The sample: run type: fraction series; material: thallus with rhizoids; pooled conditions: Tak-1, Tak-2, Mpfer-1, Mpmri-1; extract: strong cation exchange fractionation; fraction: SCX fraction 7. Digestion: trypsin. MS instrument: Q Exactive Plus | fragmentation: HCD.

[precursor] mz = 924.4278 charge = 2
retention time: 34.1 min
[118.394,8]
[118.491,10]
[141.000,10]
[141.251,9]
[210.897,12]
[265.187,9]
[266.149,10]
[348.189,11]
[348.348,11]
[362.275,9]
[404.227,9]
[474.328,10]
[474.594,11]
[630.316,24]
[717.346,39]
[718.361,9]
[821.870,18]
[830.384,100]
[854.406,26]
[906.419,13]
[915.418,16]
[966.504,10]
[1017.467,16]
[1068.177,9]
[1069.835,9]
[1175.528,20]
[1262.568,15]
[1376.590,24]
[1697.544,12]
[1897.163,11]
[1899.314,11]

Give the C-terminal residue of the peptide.
Arginine, symbol R.

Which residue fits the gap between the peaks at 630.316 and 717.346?
That is a gap of 87.030, so it matches serine (S) (residue mass 87.032).

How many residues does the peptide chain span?
Length: 17 residues.

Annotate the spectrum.
* 630.316 = y5
* 717.346 = y6 +S
* 854.406 = y7 +H
* 1017.467 = y8 +Y
* 1175.528 = y10 +SA
* 1262.568 = y11 +S
* 830.384 = y15^2
* 821.870 = y15-NH3^2
* 915.418 = precursor-H2O^2

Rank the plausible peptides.
STPSVNSSAYHSPETQR
Match confidence: 99%

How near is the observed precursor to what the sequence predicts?
Calculated m/z 924.4296 implies an error of -1.9 ppm.